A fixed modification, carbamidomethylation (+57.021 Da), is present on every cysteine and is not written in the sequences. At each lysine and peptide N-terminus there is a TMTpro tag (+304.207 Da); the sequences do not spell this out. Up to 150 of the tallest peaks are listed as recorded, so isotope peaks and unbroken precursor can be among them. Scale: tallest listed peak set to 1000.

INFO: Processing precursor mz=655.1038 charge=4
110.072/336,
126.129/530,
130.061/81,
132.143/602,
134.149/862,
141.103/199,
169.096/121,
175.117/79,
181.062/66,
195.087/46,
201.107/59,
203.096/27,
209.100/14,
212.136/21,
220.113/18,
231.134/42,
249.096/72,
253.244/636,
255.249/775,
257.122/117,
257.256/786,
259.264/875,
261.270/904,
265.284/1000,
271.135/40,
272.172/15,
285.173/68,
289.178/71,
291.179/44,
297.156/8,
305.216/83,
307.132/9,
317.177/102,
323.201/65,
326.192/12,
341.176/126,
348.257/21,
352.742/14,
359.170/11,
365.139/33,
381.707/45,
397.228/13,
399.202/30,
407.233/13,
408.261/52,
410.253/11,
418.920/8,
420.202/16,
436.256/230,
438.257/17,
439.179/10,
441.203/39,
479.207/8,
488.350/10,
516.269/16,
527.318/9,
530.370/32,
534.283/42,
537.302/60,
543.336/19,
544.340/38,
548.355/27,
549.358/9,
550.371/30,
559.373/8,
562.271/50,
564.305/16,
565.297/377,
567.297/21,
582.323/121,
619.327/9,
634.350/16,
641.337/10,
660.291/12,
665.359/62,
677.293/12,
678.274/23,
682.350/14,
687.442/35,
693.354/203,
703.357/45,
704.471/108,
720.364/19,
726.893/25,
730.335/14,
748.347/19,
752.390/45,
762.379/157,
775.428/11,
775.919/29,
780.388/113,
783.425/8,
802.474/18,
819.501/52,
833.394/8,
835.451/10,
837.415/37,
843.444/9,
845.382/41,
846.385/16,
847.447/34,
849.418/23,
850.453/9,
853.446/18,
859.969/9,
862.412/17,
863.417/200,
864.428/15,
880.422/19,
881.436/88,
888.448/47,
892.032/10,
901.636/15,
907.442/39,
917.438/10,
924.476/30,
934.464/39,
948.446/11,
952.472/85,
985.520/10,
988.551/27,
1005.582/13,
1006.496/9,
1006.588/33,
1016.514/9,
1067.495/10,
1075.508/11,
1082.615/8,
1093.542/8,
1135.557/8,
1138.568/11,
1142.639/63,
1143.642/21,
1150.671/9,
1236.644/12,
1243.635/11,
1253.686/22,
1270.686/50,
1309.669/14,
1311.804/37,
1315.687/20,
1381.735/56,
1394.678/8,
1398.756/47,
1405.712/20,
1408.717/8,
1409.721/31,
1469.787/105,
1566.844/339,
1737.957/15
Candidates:
* MEQSTAVPAQQHWDKPR (confidence 0.99)
Modified residues: only the fixed ones
Elemental formula: C102[13C]14H183N29[15N]4O33S
Calculated monoisotopic mass: 2616.3728 Da
Share of listed intensity explained: 40%
Observed mass: 2616.386 Da
Order not fixed by the main ion series: none
Peak identities: 110.072 imm H | 126.129 reporter ion | 132.143 reporter ion | 134.149 reporter ion | 175.117 y1 | 272.172 y2 | 297.156 PAQ internal | 305.216 cleaved tag | 352.742 y3^2+ | 408.261 a1 | 410.253 y4^2+ | 436.256 b1 | 537.302 a2 | 562.271 PAQQH internal | 565.297 b2 | 665.359 a3 | 687.442 y3-17 | 693.354 b3 | 704.471 y3 | 726.893 y9-17^2+ | 748.347 PAQQHW internal | 752.390 a4 | 762.379 b4-18 | 780.388 b4 | 802.474 y4-17 | 819.501 y4 | 853.446 a5 | 859.969 y12-18^2+ | 863.417 b5-18 | 864.428 b5-18 iso1 | 881.436 b5 | 924.476 a6 | 934.464 b6-18 | 948.446 b14-18^2+ | 952.472 b6 | 988.551 y5-17 | 1005.582 y5 | 1142.639 y6 | 1143.642 y6 iso1 | 1270.686 y7 | 1381.735 y8-17 | 1398.756 y8 | 1469.787 y9 | 1566.844 y10

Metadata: The sample originates from Cricetulus griseus. Sample details: run type: fraction series; strain: CHO-K1 GS; material: cells; extract: tryptic peptides, high pH reversed-phase fraction; fraction: fraction 3. The peptides result from digestion with trypsin. Mass spectrometer used: timsTOF Pro.